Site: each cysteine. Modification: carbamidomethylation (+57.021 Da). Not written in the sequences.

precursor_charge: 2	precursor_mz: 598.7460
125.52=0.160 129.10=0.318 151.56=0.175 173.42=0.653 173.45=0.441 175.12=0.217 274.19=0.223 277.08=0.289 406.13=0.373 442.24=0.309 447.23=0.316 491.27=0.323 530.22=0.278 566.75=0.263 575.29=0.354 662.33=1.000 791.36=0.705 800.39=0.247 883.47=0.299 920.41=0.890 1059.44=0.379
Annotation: 662.33 (y6), 920.41 (y8), 791.36 (y7), 406.13 (b3), 575.29 (y5), 447.23 (y4), 277.08 (b2), 566.75 (precursor-CH4SO^2), 175.12 (y1)
Peptide matches:
  M(ox)EEESQSQGR (prob. 0.99)
Molecular formula: C44H73N15O22S | Theoretical neutral mass: 1195.4775 Da | Bonds covered: 6 of 9 | Measured neutral mass: 1195.477 Da

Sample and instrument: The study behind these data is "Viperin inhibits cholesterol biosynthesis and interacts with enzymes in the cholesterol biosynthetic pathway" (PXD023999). Material from Homo sapiens was analysed. The study asks how the antiviral protein viperin affects cholesterol biosynthesis and which proteins it binds. FLAG-tagged viperin or empty vector was expressed in HEK293T cells, and anti-FLAG immunoprecipitates were analysed by label-free proteomics in triplicate to define the viperin interactome. The sample: strain: HEK293T; material: cells; genotype: 3x-FLAG-viperin overexpression; treatment: anti-FLAG pull-down; extract: anti-FLAG immunoprecipitation. The proteins had been digested by trypsin. Spectra were acquired by HCD fragmentation; the instrument was Orbitrap Fusion.